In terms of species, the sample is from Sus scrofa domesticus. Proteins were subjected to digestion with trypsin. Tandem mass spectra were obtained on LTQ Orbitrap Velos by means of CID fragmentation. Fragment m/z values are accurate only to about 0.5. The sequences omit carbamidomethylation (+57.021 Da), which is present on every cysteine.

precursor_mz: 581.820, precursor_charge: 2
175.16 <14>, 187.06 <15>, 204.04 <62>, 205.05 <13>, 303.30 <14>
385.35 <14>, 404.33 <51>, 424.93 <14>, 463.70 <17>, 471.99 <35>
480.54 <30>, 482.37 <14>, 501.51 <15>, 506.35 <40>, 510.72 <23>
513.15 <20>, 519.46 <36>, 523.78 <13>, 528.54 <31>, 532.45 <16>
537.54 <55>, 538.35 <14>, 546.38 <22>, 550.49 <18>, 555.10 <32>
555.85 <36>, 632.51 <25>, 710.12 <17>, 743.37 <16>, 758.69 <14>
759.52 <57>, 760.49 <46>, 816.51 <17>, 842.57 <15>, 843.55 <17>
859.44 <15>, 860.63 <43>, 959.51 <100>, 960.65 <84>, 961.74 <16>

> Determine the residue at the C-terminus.
Alanine, A.

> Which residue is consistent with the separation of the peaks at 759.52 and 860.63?
Taking the difference yields 101.11, in agreement with threonine (T), residue mass 101.05.

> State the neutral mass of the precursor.
The neutral mass is 1161.625 Da, from (m/z − 1.00728) × 2.

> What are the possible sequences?
1) TTTVKEVTVNA (prob. 99%)

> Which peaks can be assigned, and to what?
y2 = 204.04, y3 = 303.30, y4 = 404.33, y6 = 632.51, y7 = 760.49, y8 = 859.44, y9 = 960.65, b7 = 759.52, b8 = 860.63, b9 = 959.51, b9(2+) = 480.54, b10(2+) = 537.54, b4-H2O = 385.35, b8-NH3 = 843.55, a2 = 175.16, b8-H2O or y8-NH3 = 842.57, y9+i = 961.74

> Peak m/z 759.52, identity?
Peak m/z 759.52 -> b7: the first 7 residues (TTTVKEV), charge 1+.

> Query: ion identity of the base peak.
The m/z 959.51 peak is b9, meaning the first 9 residues (TTTVKEVTV), charge 1+.